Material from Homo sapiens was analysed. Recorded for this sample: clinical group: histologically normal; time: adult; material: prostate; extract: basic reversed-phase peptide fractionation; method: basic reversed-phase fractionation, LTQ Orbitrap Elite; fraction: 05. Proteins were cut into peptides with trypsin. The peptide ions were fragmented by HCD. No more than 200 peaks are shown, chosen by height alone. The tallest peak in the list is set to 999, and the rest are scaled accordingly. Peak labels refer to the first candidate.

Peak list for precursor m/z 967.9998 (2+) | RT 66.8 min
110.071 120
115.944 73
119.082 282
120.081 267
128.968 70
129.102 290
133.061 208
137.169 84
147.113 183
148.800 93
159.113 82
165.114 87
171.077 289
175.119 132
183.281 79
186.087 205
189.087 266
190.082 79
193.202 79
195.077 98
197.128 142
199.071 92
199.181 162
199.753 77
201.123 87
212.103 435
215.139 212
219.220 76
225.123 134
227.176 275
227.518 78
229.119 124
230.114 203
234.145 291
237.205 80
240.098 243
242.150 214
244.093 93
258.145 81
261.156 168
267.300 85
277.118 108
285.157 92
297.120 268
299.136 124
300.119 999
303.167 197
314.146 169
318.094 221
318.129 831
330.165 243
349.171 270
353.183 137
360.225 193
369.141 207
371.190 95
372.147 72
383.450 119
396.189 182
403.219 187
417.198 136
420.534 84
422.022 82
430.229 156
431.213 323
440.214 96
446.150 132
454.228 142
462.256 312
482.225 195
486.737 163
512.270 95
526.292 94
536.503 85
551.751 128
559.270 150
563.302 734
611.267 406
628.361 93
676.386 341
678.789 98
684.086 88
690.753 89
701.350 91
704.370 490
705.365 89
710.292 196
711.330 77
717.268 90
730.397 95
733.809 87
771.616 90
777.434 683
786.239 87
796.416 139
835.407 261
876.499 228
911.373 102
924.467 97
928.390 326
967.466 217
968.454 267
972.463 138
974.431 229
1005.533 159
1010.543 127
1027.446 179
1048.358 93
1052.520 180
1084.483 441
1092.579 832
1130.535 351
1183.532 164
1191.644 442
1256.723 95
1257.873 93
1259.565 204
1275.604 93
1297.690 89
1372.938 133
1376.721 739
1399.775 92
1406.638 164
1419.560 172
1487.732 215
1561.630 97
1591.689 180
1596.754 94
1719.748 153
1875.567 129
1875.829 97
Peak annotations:
| m/z | ion |
|---|---|
| 147.113 | y_1 +K |
| 234.145 | y_2 +S |
| 349.171 | y_3 +D |
| 462.256 | y_4 +L |
| 563.302 | y_5 +T |
| 676.386 | y_6 +L |
| 777.434 | y_7 +T |
| 876.499 | y_8 +V |
| 1092.579 | y_10 +SE |
| 1191.644 | y_11 +V |
| 1376.721 | y_13 +GQ |
| 189.087 | b_2 +TS |
| 318.129 | b_3 +Q[Deamidated] |
| 431.213 | b_4 +I |
| 559.270 | b_5 +Q |
| 129.102 | y_1-H2O |
| 171.077 | b_2-H2O |
| 300.119 | b_3-H2O |
| 403.219 | a_4 |
| 285.157 | internal GQV |
| 314.146 | internal QGQ |
| 330.165 | internal SQ[Deamidated]I |
| 371.190 | internal Q[Deamidated]IQ |
| 417.198 | internal SEVT |
Proposed peptide: TSQ[Deamidated]IQGQVSEVTLTLDSK (prob. 99%)
Modifications: deamidation on Q3 | Calculated monoisotopic mass: 1933.9844 Da | Mass error: +0.3 ppm | Explained intensity: 36% | Source protein: Protein-glutamine gamma-glutamyltransferase 4 (TGM4, P49221) | Taxon: Homo sapiens | Order taken from the database: T1-S2, G6-Q7, S9-E10